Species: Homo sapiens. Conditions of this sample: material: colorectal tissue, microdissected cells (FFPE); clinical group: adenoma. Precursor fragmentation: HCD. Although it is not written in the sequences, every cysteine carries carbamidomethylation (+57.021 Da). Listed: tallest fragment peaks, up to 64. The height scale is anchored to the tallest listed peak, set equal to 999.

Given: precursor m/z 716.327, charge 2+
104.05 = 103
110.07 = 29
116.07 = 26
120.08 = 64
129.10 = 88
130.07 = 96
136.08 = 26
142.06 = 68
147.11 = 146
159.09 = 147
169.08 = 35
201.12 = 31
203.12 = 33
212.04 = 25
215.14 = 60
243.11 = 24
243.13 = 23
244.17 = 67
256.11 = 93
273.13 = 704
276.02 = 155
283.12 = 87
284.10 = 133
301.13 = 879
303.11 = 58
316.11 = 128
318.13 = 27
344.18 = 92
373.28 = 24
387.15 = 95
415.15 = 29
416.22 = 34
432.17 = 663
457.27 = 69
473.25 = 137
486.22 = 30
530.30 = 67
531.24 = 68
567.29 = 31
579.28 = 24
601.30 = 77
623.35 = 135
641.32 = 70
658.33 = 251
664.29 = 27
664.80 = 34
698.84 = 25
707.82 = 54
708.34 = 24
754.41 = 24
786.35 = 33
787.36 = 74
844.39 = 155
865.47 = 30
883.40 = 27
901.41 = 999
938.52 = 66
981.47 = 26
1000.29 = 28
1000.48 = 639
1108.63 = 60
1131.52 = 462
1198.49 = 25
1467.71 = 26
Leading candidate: NWMVGGEGGAGGRSP
ID confidence: 99%
PTMs: none
Theoretical neutral mass: 1430.6361 Da
Explained intensity: 72%
Species: Homo sapiens
Measured neutral mass: 1430.639 Da
Stretches of unproven order: N1-W2, G9-A10, G12-S14
Annotation: 104.05 (imm(M)), 116.07 (y1+), 159.09 (imm(W)), 243.11 (internal GGAG), 273.13 (a2+), 283.12 (b2-H2O+), 284.10 (b2-NH3+), 301.13 (b2+), 318.13 (internal WM), 415.15 (b3-NH3+), 416.22 (y4+), 432.17 (b3+), 473.25 (y5+), 531.24 (b4+), 601.30 (y7+), 658.33 (y8+), 707.82 (precursor-NH3++), 787.36 (y9+), 844.39 (y10+), 883.40 (y11-H2O+), 901.41 (y11+), 1000.48 (y12+), 1131.52 (y13+)